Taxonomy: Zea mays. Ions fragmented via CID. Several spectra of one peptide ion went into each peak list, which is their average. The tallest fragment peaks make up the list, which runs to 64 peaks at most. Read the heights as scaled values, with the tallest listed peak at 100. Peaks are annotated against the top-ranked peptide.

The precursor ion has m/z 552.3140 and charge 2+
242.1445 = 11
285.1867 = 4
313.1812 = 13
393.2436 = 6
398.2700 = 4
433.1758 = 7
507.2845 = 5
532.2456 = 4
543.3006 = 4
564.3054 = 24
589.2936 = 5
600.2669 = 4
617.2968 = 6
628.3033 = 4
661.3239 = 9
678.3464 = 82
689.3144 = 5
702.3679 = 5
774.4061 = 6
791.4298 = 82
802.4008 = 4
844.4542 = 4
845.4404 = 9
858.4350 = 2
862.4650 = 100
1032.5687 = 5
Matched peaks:
* 393.24 = y3 +FVK
* 507.28 = y4 +N
* 564.31 = y5 +G
* 678.35 = y6 +N
* 791.43 = y7 +L
* 862.47 = y8 +A
* 1032.57 = y10 +GI
* 242.14 = b3 +AGI
* 313.18 = b4 +A
* 858.44 = b9
* 661.32 = y6-NH3
* 774.41 = y7-NH3
* 845.44 = y8-NH3
* 285.19 = a4
* 543.30 = precursor-H2O²⁺
* 433.18 = internal-NGNF
ID: AGIALNGNFVK (very high)
Modified residues: none | Molecular formula: C50H82N14O14 | Calculated mass: 1102.6135 Da | Order not fixed by the main ion series: G2-I3, V10-K11